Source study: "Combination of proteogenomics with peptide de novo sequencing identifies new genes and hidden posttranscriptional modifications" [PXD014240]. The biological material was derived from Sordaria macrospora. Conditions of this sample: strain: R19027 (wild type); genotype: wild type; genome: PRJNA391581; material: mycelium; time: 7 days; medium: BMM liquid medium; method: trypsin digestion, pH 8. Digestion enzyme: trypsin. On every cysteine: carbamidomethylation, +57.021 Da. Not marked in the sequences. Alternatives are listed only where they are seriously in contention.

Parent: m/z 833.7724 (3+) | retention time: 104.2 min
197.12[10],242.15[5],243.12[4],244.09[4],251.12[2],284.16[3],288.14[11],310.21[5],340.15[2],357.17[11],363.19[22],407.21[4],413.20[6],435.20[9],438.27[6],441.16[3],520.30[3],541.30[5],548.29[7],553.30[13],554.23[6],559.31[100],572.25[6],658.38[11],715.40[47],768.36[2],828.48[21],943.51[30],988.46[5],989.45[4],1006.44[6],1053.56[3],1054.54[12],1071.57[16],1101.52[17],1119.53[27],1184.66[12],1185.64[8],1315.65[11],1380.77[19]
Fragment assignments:
363.19 y3 +SEK
559.31 y5 +PV
658.38 y6 +V
715.40 y7 +G
828.48 y8 +L
943.51 y9 +D
1071.57 y10 +Q
1184.66 y11 +L
1380.77 y13 +PV
288.14 b3 +GVM
435.20 b4 +F
548.29 b5 +I
1006.44 b10
1119.53 b11 +L
1315.65 b13 +PV
541.30 y5-H2O
1053.56 y10-H2O
1054.54 y10-NH3
1101.52 b11-H2O
407.21 a4
520.30 a5
242.15 int(LQ)
244.09 int(QD)
284.16 int(PVS)
310.21 int(LPV)
357.17 int(LQD)
413.20 int(PVSE)
438.27 int(PVLQ)
553.30 int(PVLQD)
Candidate peptides:
* GVMFICGGPSLPVLQDLGVPVSEK (prob. 99%)
Modifications: only the fixed ones
Chemical formula: C112H183N27O33S2
Matched intensity: 89%
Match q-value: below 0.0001
From protein: Serine hydrolase domain-containing protein (SMACR_03778, A0A8S8ZE55)
Location: 144-167
Residues the ladder does not order: G1-M3, C6-S10, P12-V13, P20-V21, S22-K24